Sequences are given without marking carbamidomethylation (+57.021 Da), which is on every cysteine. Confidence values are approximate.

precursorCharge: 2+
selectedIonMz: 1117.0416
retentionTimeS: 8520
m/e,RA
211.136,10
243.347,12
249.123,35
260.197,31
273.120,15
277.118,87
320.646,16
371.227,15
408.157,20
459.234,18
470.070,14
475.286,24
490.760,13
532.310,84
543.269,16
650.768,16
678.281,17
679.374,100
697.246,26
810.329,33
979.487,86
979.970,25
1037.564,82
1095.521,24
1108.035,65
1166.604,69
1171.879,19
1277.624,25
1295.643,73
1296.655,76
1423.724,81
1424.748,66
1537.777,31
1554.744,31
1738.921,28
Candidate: FEMSDSLKEESGTIFGSQIK
How sure: near certain
Chemical formula: C97H153N23O35S
Monoisotopic mass: 2232.0620 Da
Mass error: +3.0 ppm
Share of listed intensity explained: 68%
Species: Homo sapiens
Fragment matches: a2 (249.12), y2 (260.20), internal GSQ (273.12), b2 (277.12), y3-NH3 (371.23), b3 (408.16), y4 (475.29), y5 (532.31), y6 (679.37), b6 (697.25), b7 (810.33), y10 (1037.56), precursor-H2O++ (1108.04), y11 (1166.60), y12-H2O (1277.62), y12 (1295.64), y12 isotope (1296.66), y13 (1423.72)

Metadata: The sample is from Homo sapiens. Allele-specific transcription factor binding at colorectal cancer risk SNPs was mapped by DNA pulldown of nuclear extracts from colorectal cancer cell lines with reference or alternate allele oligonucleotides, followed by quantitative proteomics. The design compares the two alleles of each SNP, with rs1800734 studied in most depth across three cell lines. Recorded for this sample: strain: LoVo. Proteins were subjected to digestion with trypsin. These are HCD spectra.